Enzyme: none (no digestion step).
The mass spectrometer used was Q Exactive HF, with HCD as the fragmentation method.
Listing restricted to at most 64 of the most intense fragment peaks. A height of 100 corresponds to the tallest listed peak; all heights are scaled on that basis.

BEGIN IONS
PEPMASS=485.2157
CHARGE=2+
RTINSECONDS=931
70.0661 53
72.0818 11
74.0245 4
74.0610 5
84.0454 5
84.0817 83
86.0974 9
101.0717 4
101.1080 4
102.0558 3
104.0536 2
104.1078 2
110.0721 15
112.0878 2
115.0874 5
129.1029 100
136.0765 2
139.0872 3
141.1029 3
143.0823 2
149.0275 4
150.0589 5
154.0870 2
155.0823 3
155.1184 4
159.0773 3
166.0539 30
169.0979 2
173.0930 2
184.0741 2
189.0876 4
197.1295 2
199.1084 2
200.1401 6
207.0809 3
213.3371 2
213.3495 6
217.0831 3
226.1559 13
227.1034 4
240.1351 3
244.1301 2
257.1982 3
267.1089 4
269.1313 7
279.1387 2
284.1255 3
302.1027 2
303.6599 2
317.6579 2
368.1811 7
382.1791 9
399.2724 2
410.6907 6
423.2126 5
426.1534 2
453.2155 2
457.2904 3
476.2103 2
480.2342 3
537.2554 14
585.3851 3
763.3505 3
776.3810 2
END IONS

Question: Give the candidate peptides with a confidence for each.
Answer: REHGGPEGM (99%)

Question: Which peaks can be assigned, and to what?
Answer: 70.0661 (imm(P)), 84.0454 (imm(E-H2O)), 102.0558 (imm(E)), 104.0536 (imm(M)), 110.0721 (imm(H)), 112.0878 (imm(R-NH3)), 150.0589 (y1), 207.0809 (y2), 269.1313 (b5++), 284.1255 (internal GPE), 317.6579 (b6++), 382.1791 (b7++), 410.6907 (b8++), 423.2126 (b3), 476.2103 (precursor-H2O++), 480.2342 (b4), 537.2554 (b5), 763.3505 (b7)

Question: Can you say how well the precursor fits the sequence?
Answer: From the calculated m/z, 485.2140, an error of +3.5 ppm follows.

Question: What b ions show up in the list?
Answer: b3, b4, b5, b6, b7 and b8.

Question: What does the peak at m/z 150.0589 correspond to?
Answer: m/z 150.0589 is labelled y1, which refers to the last residue (M), charge 1+.

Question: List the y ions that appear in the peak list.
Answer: y1 and y2.